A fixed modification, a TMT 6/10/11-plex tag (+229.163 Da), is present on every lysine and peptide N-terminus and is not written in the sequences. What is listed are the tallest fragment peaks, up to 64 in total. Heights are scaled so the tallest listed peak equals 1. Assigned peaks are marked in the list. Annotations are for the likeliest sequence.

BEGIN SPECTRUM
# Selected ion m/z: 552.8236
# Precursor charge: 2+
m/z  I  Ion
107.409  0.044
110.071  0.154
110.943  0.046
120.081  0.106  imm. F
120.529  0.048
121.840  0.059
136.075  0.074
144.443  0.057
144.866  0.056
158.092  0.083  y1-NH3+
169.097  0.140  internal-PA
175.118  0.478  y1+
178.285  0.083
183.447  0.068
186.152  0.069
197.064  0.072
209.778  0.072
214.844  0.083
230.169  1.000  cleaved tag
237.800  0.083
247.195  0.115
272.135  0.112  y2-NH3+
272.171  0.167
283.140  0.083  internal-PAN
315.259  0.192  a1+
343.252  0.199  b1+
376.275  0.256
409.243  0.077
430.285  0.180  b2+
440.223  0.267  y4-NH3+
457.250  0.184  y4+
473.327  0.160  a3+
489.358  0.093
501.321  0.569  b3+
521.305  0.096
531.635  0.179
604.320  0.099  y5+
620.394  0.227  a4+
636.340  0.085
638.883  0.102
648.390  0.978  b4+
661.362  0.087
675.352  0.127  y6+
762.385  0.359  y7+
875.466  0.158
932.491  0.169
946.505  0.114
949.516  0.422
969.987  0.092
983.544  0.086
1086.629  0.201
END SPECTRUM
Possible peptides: {"LSAFPANR": "95%"}
Mods: only the fixed ones
Explained intensity: 61%
Bond coverage: 5 of 7
Species: Canis lupus
Order taken from the database: P5-N7

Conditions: This one is from Canis lupus familiaris. Sample conditions: strain: MDCK-II. Proteins were digested with trypsin. Spectrometer: Orbitrap Fusion Lumos.